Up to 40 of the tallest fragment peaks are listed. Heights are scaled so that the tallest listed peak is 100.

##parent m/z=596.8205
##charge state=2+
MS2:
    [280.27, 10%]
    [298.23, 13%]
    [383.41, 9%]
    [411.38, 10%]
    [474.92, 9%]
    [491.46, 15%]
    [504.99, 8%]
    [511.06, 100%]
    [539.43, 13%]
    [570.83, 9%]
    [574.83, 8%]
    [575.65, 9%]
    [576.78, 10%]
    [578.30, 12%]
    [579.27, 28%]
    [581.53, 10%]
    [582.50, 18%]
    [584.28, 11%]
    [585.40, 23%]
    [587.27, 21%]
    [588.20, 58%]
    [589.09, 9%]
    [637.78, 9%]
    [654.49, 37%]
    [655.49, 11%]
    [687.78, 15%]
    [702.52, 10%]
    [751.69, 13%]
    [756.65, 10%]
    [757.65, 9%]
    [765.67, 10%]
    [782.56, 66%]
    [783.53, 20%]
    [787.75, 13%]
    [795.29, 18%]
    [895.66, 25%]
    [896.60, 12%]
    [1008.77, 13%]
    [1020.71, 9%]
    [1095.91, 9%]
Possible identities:
* PSLIQYTTNR	99%
Formula: C52H85N15O17; Mass error: +1.4 ppm; Intensity explained: 46%; Bonds covered: 5 of 9
Labelled peaks:
mz,ion
280.27,b3-H2O
298.23,b3
383.41,a4
411.38,b4
491.46,y4
504.99,y8^2
539.43,b5
588.20,prec-H2O^2
654.49,y5
655.49,y5 isotope
702.52,b6
782.56,y6
783.53,y6 isotope
895.66,y7
896.60,y7 isotope
1008.77,y8

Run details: This sample is of Selaginella moellendorffii origin. The sample: run type: fraction series; material: green tissue; extract: native protein extract, size exclusion chromatography; fraction: SEC fraction 23. The proteins were cleaved with trypsin. The spectra were recorded on Orbitrap Fusion Lumos. Expect fragment mass errors of up to 0.5 m/z.